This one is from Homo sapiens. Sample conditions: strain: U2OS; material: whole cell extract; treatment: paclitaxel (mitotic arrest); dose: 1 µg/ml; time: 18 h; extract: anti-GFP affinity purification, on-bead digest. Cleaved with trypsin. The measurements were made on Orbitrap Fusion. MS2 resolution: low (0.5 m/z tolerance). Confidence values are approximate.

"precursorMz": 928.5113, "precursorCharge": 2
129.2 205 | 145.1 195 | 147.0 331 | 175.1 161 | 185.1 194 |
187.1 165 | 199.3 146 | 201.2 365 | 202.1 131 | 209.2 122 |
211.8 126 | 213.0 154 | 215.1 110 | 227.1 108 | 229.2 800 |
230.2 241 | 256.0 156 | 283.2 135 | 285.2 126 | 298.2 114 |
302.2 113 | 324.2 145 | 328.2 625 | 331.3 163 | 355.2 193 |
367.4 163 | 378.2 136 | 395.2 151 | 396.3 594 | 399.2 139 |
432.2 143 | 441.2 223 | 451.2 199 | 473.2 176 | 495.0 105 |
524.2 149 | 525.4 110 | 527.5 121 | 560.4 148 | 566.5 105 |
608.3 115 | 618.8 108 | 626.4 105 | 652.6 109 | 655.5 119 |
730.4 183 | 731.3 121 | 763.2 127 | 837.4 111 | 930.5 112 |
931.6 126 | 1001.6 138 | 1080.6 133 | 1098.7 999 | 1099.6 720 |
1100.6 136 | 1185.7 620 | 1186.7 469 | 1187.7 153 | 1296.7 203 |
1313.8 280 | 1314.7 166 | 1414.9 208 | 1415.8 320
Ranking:
  N(deam)IVLTQ(deam)SPASLAVSLGQR (0.60)
  N(deam)IVLTQSPASLAVSLGQR picked at isotope +1 (0.35)
Deamidation and a 13C precursor both add about 1 Da.
Precursor neutral mass: 1855.008 Da
Interpreted peaks, taking the likeliest candidate: 175.1 = y1, 201.2 = a2, 229.2 = b2, 285.2 = y2-H2O, 328.2 = b3, 441.2 = b4, 473.2 = y4, 524.2 = b5-H2O, 560.4 = y5, 730.4 = y7, 837.4 = b8-H2O, 930.5 = y9, 1001.6 = y10, 1080.6 = y11-H2O, 1098.7 = y11, 1099.6 = y11 isotope, 1185.7 = y12, 1186.7 = y12 isotope, 1296.7 = b13, 1314.7 = y13, 1415.8 = y14